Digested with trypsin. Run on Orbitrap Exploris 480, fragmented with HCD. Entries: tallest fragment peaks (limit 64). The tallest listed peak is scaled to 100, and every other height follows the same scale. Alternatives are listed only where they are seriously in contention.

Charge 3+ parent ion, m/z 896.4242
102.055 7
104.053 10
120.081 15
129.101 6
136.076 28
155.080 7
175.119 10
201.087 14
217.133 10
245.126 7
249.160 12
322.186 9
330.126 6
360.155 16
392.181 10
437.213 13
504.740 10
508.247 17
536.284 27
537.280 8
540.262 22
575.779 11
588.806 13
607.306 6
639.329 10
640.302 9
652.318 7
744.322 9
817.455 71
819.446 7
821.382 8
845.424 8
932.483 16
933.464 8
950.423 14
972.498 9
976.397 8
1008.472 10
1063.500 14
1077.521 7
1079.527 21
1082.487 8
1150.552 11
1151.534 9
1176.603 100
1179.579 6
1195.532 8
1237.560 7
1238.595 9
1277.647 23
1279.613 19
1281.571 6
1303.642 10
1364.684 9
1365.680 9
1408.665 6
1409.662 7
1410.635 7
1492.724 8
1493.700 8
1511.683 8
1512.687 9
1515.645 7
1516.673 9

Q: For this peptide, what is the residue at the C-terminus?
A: R, arginine.

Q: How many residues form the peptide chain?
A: A total of 24 residues.

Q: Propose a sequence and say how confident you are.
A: EAVHVPPDYAAEMTPFDPLVGEFR [strong, 85%]

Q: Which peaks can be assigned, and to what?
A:
175.12  y1
322.19  y2
508.25  y4
817.46  y7
932.48  y8
1176.60  y10
588.81  y10++
1277.65  y11
639.33  y11++
201.09  b2
437.21  b4
536.28  b5
1008.47  b9
504.74  b9++
540.26  b10++
1150.55  b11
575.78  b11++
640.30  b12++
1410.64  b13
1511.68  b14
102.06  a1
360.16  internal PFD
104.05  M immonium
120.08  F immonium
136.08  Y immonium
1512.69  b14 M+1

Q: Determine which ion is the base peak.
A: The peak at m/z 1176.603 belongs to y10, i.e. the last 10 residues (PFDPLVGEFR), charge 1+.